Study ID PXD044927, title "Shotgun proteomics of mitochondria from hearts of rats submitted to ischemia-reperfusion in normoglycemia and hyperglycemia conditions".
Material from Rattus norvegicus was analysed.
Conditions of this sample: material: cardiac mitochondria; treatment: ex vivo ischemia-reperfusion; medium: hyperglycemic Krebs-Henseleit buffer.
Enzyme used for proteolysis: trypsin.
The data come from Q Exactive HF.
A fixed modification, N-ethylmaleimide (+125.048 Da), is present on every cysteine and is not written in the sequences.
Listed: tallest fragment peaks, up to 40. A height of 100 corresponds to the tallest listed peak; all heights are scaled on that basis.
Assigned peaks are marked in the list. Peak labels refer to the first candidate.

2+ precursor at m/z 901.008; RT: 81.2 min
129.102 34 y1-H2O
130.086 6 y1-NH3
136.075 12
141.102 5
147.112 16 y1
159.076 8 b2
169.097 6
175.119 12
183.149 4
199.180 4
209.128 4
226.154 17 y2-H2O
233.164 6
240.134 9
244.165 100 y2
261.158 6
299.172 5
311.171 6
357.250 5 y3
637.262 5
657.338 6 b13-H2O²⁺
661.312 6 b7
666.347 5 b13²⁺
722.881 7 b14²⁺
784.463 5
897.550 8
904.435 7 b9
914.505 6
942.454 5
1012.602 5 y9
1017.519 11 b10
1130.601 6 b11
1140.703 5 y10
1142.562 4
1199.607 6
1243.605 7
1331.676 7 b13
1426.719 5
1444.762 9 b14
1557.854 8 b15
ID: SASSTNLKDILSNLIPK (99%)
Modified residues: none
Molecular formula: C78H137N21O27
Explained intensity: 67%
Cleavages seen: 10 of 16
Precursor neutral mass: 1800.001 Da
Specificity: one end was not made by the enzyme
Order taken from the database: S1-A2, S3-L7, S12-N13